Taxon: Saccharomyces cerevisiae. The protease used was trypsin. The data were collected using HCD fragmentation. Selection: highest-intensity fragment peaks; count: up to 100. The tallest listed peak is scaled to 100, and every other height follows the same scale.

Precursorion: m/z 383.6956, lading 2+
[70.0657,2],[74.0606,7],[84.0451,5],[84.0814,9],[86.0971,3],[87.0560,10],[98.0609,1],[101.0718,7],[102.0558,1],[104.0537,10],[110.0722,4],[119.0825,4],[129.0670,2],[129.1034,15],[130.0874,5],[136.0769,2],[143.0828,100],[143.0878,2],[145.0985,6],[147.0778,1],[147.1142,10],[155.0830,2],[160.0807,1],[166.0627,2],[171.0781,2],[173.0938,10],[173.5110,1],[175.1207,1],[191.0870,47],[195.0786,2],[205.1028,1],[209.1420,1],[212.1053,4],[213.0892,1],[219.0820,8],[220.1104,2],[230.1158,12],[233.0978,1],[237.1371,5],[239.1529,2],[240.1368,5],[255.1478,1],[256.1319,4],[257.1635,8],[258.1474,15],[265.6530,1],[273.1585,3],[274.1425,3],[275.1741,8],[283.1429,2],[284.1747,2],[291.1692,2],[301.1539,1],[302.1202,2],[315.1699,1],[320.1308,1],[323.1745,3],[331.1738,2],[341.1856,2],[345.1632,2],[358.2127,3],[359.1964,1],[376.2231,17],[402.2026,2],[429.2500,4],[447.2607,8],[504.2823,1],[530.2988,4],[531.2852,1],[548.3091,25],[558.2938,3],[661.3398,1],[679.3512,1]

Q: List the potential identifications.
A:
* SMTATQK, very high

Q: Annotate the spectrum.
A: 74.0606 imm. T, 84.0451 imm. Q-NH3, 84.0814 imm. K-NH3, 101.0718 imm. Q, 104.0537 imm. M, 129.1034 y1-H2O, 130.0874 y1-NH3, 147.1142 y1, 191.0870 a2, 219.0820 b2, 256.1319 TAT-H2O internal, 257.1635 y2-H2O, 258.1474 y2-NH3, 265.6530 y5-H2O(2+), 274.1425 TAT internal, 275.1741 y2, 283.1429 ATQ-H2O internal, 301.1539 ATQ internal, 302.1202 b3-H2O, 320.1308 b3, 331.1738 y6-H2O(2+), 358.2127 y3-H2O, 359.1964 y3-NH3, 376.2231 y3, 402.2026 TATQ internal, 429.2500 y4-H2O, 447.2607 y4, 530.2988 y5-H2O, 531.2852 y5-NH3, 548.3091 y5, 661.3398 y6-H2O, 679.3512 y6

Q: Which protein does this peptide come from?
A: Glyceraldehyde-3-phosphate dehydrogenase 1 (TDH1, P00360), residues 178 to 184 (other genes whose proteins hold it: 1).

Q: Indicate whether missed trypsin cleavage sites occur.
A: None present.

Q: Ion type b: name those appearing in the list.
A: b2 and b3.